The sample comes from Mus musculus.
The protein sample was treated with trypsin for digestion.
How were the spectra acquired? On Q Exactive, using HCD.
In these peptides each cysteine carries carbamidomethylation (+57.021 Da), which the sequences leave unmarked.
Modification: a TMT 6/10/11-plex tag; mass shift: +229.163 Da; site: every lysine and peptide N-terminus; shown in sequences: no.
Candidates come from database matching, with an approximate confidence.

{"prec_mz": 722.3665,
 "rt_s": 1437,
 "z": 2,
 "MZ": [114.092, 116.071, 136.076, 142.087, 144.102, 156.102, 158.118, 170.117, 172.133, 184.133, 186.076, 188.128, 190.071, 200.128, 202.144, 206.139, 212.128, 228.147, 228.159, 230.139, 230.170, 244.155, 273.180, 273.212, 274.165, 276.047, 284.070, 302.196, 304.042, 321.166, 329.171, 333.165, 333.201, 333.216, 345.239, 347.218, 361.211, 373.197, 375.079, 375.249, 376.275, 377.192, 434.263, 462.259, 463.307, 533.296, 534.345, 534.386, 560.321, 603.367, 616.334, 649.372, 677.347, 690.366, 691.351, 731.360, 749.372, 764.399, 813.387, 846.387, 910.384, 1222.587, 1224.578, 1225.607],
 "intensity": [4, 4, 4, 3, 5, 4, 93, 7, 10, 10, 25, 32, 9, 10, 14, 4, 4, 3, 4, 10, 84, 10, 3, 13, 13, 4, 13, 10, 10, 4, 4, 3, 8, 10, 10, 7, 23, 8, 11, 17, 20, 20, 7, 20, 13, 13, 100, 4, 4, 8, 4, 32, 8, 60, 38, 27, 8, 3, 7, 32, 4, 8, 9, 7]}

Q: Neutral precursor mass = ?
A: 1442.718 Da, from (m/z − 1.00728) × 2.

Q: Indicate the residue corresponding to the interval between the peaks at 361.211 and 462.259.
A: Here the gap is 101.048, a match for threonine (T) with its residue mass of 101.048.

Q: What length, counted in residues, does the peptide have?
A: The peptide has 9 residues.

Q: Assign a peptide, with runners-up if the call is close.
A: MTAM(ox)DN(deam)ASK
Estimated confidence: confident, 99%

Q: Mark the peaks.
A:
230.170  cleaved tag
333.216  a1
361.211  b1
376.275  y1
434.263  a2
462.259  b2
463.307  y2
533.296  b3
534.345  y3
616.334  b4-CH4SO
649.372  y4
690.366  p-CH4SO++
731.360  b5-CH4SO
764.399  y5
846.387  b6-CH4SO
910.384  b6

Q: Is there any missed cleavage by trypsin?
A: Zero missed sites.

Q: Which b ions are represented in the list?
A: b1, b2, b3 and b6.

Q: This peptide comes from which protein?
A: ATP synthase F(1) complex subunit gamma, mitochondrial (Atp5f1c, Q91VR2), residues 254 to 262.